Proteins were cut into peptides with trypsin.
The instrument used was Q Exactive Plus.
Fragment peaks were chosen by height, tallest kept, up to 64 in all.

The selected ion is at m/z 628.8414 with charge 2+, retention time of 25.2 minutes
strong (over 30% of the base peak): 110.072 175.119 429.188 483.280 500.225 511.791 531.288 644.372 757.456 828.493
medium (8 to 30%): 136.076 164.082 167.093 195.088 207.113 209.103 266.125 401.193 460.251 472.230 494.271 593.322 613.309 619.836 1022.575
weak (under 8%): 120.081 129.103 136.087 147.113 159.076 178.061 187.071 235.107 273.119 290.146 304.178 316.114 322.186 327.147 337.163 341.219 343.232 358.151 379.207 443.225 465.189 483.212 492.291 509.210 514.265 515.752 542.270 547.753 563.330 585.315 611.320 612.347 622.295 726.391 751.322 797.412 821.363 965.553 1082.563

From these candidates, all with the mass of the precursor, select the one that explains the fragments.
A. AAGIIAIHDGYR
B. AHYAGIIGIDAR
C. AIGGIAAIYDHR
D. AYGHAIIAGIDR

D

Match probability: 99%
Matched peaks: y1 at 175.119, y2 at 290.146, y4 at 460.251, y5 at 531.288, y6 at 644.372, y7 at 757.456, y8 at 828.493, y9 at 965.553, y9^2 at 483.280, y10 at 1022.575, y10^2 at 511.791, y11^2 at 593.322, b2 at 235.107, b4 at 429.188, b5 at 500.225, b6 at 613.309, b7 at 726.391, b11 at 1082.563, y2-17 at 273.119, y4-17 at 443.225, y5-17 at 514.265, a2 at 207.113, a4 at 401.193, a5 at 472.230, a6 at 585.315, p-18^2 at 619.836, int GH-28 at 167.093, int GH at 195.088, int HA at 209.103, int GHA at 266.125, int HAI at 322.186, int YGH at 358.151, int GHAI at 379.207, immonium H at 110.072, immonium Y at 136.076